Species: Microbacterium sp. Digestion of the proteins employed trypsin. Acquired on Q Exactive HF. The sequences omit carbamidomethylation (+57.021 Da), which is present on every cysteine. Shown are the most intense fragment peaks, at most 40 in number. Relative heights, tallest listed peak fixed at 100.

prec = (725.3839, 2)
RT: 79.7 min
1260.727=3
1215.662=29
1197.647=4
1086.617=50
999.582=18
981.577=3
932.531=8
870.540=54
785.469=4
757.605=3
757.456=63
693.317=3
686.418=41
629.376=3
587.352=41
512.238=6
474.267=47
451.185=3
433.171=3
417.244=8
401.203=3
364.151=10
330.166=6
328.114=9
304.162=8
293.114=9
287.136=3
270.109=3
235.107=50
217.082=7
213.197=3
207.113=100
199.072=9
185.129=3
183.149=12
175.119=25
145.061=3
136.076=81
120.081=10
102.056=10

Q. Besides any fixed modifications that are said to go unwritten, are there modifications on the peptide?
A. No modifications to list.

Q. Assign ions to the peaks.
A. 175.119 y1 +R, 304.162 y2 +E, 417.244 y3 +I, 474.267 y4 +G, 587.352 y5 +L, 686.418 y6 +V, 757.456 y7 +A, 870.540 y8 +L, 999.582 y9 +E, 1086.617 y10 +S, 1215.662 y11 +E, 235.107 b2 +AY, 364.151 b3 +E, 451.185 b4 +S, 287.136 y2-NH3, 981.577 y9-H2O, 1197.647 y11-H2O, 433.171 b4-H2O, 207.113 a2, 185.129 LA internal, 199.072 ES-H2O internal, 217.082 ES internal, 293.114 YE internal, 330.166 SEL internal, 401.203 SELA internal, 102.056 immonium E, 136.076 immonium Y

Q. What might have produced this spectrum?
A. AYESELAVLGIER (very strong, 99%)

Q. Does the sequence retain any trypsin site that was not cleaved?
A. No.